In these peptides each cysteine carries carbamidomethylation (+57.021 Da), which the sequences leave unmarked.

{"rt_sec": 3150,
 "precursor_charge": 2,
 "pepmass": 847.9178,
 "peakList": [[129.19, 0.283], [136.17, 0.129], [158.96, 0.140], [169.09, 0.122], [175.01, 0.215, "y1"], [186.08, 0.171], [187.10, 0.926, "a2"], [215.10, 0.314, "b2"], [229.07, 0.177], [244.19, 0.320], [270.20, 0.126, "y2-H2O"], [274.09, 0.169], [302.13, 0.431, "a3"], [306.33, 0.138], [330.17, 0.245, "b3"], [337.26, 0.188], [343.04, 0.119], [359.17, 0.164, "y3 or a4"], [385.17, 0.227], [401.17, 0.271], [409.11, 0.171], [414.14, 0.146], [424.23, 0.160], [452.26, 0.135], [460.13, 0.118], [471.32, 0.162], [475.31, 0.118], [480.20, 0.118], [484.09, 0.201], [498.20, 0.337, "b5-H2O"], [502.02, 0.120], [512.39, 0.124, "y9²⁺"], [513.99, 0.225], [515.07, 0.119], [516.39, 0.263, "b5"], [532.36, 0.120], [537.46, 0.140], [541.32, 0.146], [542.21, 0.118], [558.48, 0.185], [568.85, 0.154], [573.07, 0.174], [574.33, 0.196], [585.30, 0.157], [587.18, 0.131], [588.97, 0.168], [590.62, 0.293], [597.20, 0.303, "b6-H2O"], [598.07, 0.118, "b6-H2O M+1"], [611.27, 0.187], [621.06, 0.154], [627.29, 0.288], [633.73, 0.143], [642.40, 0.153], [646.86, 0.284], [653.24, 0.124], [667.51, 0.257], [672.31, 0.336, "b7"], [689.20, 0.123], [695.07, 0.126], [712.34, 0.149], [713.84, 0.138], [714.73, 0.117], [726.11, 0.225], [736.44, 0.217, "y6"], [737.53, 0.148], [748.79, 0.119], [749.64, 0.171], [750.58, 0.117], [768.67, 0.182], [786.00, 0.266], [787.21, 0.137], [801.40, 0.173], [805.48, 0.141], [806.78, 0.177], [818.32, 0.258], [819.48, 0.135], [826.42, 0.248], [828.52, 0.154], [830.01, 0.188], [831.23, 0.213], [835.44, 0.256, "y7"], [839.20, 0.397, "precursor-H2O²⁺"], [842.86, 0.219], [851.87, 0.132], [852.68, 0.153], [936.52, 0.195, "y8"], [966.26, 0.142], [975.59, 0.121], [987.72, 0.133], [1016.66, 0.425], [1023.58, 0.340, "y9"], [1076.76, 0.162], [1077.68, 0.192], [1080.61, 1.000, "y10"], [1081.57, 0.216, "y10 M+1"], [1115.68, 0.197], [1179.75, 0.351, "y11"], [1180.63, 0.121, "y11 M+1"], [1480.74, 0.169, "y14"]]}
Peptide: TIDGEVGSTVM(ox)ETAIR
Posterior probability: 99%
Lower-ranked matches: none
Modified residues: oxidation on M11; Elemental formula: C69H119N19O28S; Mass error: +1.1 ppm; From protein: Ferredoxin (BK022_17250, A0A1S1P332); Position in protein: 15-30; Species: Methylorubrum extorquens; Observed mass: 1693.821 Da

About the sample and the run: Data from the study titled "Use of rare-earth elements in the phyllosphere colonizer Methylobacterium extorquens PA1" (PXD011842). The biological material was derived from Methylorubrum extorquens PA1. Sample conditions: strain: PA1; material: bacterial cells; setting: in planta (Arabidopsis thaliana phyllosphere). The proteins underwent trypsin digestion. Spectra were acquired by HCD fragmentation; the instrument was Orbitrap Fusion. Expect fragment mass errors of up to 0.5 m/z.